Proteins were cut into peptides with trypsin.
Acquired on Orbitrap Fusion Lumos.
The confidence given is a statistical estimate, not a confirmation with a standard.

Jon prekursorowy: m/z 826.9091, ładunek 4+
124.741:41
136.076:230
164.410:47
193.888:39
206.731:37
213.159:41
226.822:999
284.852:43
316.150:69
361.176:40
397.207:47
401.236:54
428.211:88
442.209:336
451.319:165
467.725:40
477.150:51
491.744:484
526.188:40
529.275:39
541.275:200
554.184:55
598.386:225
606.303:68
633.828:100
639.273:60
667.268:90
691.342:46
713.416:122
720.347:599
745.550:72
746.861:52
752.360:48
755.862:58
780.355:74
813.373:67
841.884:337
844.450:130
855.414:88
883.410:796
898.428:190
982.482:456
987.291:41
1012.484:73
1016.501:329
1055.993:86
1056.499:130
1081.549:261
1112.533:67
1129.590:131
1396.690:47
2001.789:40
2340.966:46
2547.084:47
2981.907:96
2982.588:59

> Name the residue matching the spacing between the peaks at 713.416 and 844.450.
They sit 131.034 apart, and that matches methionine (M) (residue mass 131.040).

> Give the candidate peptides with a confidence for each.
(+304.21)-EGDNYVVLSDILGDEDHLGDMDFK(+304.21)
Certainty: 99%

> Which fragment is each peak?
imm. Y = 136.076, internal-VL = 213.159, internal-LSD = 316.150, y1 = 451.319, y2 = 598.386, b3 = 606.303, y8++ = 633.828, y9++ = 691.342, y3 = 713.416, b4 = 720.347, y10-H2O++ = 746.861, y10++ = 755.862, y11++ = 813.373, y12++ = 841.884, y4 = 844.450, a5 = 855.414, b5 = 883.410, y13++ = 898.428, b6 = 982.482, y15++ = 1012.484, y6 = 1016.501, y16++ = 1055.993, y16++ isotope = 1056.499, b7 = 1081.549, y17++ = 1112.533, y7 = 1129.590, b10 = 1396.690

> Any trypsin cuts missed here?
Missed sites: 0.